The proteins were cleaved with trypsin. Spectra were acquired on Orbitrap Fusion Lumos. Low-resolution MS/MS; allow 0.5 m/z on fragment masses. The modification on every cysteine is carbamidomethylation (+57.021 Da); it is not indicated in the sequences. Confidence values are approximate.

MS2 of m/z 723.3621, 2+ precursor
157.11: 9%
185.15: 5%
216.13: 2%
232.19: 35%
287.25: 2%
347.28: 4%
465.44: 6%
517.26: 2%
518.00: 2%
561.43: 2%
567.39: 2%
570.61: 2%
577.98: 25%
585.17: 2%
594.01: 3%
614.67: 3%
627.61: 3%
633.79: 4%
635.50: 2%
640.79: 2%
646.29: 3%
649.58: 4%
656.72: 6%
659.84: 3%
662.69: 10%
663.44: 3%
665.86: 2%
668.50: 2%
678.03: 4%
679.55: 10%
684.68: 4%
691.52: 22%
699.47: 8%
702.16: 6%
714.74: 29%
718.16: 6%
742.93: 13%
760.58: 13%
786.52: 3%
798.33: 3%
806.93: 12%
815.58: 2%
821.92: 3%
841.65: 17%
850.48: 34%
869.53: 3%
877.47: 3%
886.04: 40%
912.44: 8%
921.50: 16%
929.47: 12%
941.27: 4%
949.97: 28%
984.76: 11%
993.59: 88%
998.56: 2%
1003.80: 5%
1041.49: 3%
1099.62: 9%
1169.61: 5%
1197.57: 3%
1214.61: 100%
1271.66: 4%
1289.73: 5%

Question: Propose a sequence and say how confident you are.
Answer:
1. MKQEPVRTEDGR: secure, 99%

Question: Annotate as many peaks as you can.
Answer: 347.28 [y3] | 929.47 [y8] | 465.44 [y8++] | 594.01 [y10++] | 517.26 [b4] | 869.53 [b7] | 1099.62 [b9] | 1214.61 [b10] | 1271.66 [b11] | 157.11 [y1-H2O] | 912.44 [y8-NH3] | 1041.49 [y9-NH3] | 1169.61 [y10-NH3] | 1197.57 [b10-NH3] | 232.19 [y2 or a2]

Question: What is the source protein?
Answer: Rho-related GTP-binding protein RhoB (RHOB, A0A6J0SU84), residues 134 to 145.